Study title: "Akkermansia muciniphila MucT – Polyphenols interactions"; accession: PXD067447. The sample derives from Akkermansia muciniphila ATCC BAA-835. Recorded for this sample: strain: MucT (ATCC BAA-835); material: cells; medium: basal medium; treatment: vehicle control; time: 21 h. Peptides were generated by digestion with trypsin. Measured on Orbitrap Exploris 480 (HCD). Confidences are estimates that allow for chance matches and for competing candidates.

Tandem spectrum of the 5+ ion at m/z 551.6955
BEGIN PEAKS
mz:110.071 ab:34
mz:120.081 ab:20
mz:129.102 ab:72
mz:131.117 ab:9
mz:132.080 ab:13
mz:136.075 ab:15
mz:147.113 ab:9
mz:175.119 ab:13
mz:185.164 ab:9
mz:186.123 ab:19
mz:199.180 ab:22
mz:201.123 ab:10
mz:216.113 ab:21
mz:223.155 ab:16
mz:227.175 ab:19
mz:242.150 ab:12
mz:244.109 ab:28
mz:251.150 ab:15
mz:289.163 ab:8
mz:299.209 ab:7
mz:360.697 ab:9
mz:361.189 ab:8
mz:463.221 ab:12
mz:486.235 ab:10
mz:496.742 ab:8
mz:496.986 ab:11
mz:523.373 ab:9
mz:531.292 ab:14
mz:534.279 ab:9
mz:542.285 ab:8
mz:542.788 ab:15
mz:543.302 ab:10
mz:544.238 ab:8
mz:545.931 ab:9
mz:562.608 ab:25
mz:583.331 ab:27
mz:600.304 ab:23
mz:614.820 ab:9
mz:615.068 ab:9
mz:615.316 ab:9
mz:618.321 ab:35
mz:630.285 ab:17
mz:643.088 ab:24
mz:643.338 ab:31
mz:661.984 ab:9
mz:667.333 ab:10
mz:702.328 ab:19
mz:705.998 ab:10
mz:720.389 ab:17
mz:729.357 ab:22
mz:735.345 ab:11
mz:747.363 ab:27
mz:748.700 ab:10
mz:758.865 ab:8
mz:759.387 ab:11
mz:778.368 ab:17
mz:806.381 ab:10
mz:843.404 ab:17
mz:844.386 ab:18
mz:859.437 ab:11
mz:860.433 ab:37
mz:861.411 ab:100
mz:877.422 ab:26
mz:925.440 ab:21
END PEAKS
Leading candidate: GKIIVKDCVLGASHDDAVNVHGTHLR 90%
Modifications: none; Calculated monoisotopic mass: 2753.4395 Da; Intensity explained: 22%; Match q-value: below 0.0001; Source protein: Alpha-1,3-galactosidase A (glaA, B2UL12); Protein positions: 352-377
Peak annotations: y1 175.119, y5 583.331, y6 720.389, y6++ 360.697, y12++ 667.333, y16++ 843.404, y16+++ 562.608, y17+++ 600.304, y20+++ 705.998, y21+++ 748.700, b2 186.123, b3 299.209, y10-H2O++ 543.302, y15-NH3++ 806.381, int(LGA) 242.150, imm. H 110.071
Likely co-fragmented peptide: HITDYVFSDSKGER/3 at m/z 551.93, with b2 251.150, b5 630.285, b6 729.357, y7 778.368, y8 925.440